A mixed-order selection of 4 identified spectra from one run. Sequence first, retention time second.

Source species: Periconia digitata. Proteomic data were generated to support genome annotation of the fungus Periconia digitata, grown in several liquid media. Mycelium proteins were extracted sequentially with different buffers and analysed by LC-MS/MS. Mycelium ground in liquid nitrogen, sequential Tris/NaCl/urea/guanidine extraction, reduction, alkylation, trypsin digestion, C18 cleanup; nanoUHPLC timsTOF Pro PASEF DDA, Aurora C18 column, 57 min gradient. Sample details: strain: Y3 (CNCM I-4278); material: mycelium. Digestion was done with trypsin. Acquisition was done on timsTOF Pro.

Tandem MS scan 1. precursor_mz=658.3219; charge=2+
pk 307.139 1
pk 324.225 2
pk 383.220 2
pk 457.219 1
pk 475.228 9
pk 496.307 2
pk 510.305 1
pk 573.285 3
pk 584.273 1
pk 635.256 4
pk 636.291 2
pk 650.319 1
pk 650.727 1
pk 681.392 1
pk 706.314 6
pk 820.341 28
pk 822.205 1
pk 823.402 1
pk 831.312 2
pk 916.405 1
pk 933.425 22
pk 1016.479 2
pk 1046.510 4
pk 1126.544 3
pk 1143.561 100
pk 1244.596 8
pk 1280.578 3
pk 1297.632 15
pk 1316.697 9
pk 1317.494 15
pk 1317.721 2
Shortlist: {"ATPIINAC(+57.02)PAC(+57.02)K": "99%"}
Labelled peaks: y2 +C(+57.02)K = 307.139, y4 +PA = 475.228, y5 +C(+57.02) = 635.256, y6 +A = 706.314, y7 +N = 820.341, y8 +I = 933.425, y9 +I = 1046.510, y10 +P = 1143.561, y11 +T = 1244.596, b5 = 496.307, b7 +NA = 681.392, y4-H2O = 457.219, y8-NH3 = 916.405, y10-NH3 = 1126.544, b8-H2O = 823.402, internal PII = 324.225
RT (min): 17.1

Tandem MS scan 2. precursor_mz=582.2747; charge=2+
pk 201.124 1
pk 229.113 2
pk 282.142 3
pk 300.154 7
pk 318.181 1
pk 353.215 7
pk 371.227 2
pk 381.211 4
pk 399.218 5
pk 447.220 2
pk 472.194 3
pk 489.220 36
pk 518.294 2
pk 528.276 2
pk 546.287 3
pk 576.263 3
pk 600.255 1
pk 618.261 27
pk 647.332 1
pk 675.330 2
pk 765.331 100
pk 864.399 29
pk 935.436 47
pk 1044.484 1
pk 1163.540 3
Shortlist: {"EVAVFEPGC(+57.02)R": "99%"}
Labelled peaks: y4 = 489.220, y5 +E = 618.261, y6 +F = 765.331, y7 +V = 864.399, y8 +A = 935.436, b2 +EV = 229.113, b3 +A = 300.154, b4 +V = 399.218, b5 +F = 546.287, b6 +E = 675.330, y4-NH3 = 472.194, y5-H2O = 600.255, b3-H2O = 282.142, b4-H2O = 381.211, b5-H2O = 528.276, a2 = 201.124, a4 = 371.227, a5 = 518.294, a6 = 647.332, prec = 1163.540, internal AVF = 318.181, internal AVFE = 447.220
RT (min): 20.9

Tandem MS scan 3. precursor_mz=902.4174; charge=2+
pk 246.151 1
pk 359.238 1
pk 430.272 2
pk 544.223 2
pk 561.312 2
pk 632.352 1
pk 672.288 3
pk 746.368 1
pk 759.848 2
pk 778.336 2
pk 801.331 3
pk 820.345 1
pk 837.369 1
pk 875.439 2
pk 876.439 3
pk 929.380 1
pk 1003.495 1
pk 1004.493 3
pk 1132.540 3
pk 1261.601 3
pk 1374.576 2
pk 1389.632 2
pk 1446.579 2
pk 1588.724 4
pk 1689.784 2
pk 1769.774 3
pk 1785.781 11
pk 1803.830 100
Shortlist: {"NTAQEQEQENAMALAR": "99%"}
Labelled peaks: y2 +AR = 246.151, y3 +L = 359.238, y4 +A = 430.272, y5 +M = 561.312, y6 +A = 632.352, y8 +EN = 875.439, y9 +Q = 1003.495, y10 +E = 1132.540, y12 +EQ = 1389.632, y14 +AQ = 1588.724, y15 +T = 1689.784, b5 = 544.223, b6 +Q = 672.288, b7 +E = 801.331, b8 +Q = 929.380, b12 = 1374.576
RT (min): 18.2

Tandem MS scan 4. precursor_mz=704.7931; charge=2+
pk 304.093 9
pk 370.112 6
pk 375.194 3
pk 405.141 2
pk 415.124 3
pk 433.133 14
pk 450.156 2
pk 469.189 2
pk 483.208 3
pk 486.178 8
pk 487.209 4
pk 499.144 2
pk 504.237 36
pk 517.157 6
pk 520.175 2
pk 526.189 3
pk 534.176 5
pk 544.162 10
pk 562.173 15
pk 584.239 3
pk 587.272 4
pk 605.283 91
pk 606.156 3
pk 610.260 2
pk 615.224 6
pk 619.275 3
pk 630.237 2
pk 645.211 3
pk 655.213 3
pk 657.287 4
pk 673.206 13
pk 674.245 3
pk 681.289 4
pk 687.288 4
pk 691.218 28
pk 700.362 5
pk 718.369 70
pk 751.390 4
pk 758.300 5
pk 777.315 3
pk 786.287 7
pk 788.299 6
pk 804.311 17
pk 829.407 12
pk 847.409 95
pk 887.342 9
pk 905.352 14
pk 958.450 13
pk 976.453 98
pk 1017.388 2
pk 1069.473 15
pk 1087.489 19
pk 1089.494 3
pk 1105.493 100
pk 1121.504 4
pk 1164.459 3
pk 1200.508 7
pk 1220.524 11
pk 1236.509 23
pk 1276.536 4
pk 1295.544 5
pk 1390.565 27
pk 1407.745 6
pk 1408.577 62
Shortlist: {"DGMEEELTEEAR": "99%"}
Labelled peaks: y3 +EAR = 375.194, y4 +E = 504.237, y5 +T = 605.283, y6 +L = 718.369, y7 +E = 847.409, y8 +E = 976.453, y9 +E = 1105.493, y10 +M = 1236.509, b3 +DGM = 304.093, b4 +E = 433.133, b5 +E = 562.173, b6 +E = 691.218, b7 +L = 804.311, b8 +T = 905.352, y4-NH3 = 487.209, y5-H2O = 587.272, y6-H2O = 700.362, y7-H2O = 829.407, y8-H2O = 958.450, y9-H2O = 1087.489, y10-NH3^2 = 610.260, y11-NH3 = 1276.536, b4-H2O = 415.124, b5-H2O = 544.162, b6-H2O = 673.206, b7-H2O = 786.287, b8-H2O = 887.342, a4 = 405.141, prec = 1408.577
RT (min): 24.7